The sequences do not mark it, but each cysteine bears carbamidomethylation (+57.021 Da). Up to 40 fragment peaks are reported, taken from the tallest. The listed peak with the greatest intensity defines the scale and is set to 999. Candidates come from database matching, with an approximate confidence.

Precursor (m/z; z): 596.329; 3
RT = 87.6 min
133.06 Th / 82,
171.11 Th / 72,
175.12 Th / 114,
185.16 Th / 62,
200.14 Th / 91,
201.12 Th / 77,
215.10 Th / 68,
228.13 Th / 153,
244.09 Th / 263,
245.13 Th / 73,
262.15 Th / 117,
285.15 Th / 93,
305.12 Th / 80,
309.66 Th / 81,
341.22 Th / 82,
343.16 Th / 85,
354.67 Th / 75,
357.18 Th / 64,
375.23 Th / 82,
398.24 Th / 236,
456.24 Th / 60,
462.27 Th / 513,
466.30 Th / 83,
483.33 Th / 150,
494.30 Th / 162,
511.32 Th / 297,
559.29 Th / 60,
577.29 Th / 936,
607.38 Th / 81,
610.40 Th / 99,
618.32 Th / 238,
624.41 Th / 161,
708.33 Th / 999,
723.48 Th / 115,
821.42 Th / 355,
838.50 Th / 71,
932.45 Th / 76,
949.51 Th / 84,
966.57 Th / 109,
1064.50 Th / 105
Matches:
  LGINILVDQLMDSISR | 0.99
Formula: C77H135N21O25S
Intensity explained: 88%
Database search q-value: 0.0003
Protein's organism: Psylliodes chrysocephalus
Measured neutral mass: 1785.965 Da
Stretches of unproven order: L1-G2, I3-N4
Labelled peaks:
m/z 175.12: y1
m/z 262.15: y2
m/z 375.23: y3
m/z 462.27: y4
m/z 577.29: y5
m/z 708.33: y6
m/z 354.67: y6(2+)
m/z 821.42: y7
m/z 1064.50: y9
m/z 171.11: b2
m/z 398.24: b4
m/z 511.32: b5
m/z 624.41: b6
m/z 723.48: b7
m/z 838.50: b8
m/z 966.57: b9
m/z 245.13: y2-NH3
m/z 559.29: y5-H2O
m/z 932.45: y8-NH3
m/z 494.30: b5-NH3
m/z 607.38: b6-NH3
m/z 483.33: a5
m/z 200.14: int IN-CO
m/z 201.12: int SI
m/z 215.10: int VD
m/z 228.13: int IN
m/z 244.09: int DQ
m/z 285.15: int GIN
m/z 341.22: int INI
m/z 343.16: int VDQ
m/z 357.18: int DQL
m/z 456.24: int LVDQ

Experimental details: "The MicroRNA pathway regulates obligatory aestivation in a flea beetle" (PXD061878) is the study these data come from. Material from Psylliodes chrysocephalus was analysed. The protease here was trypsin. The spectra come from Q Exactive, and fragmentation was by HCD.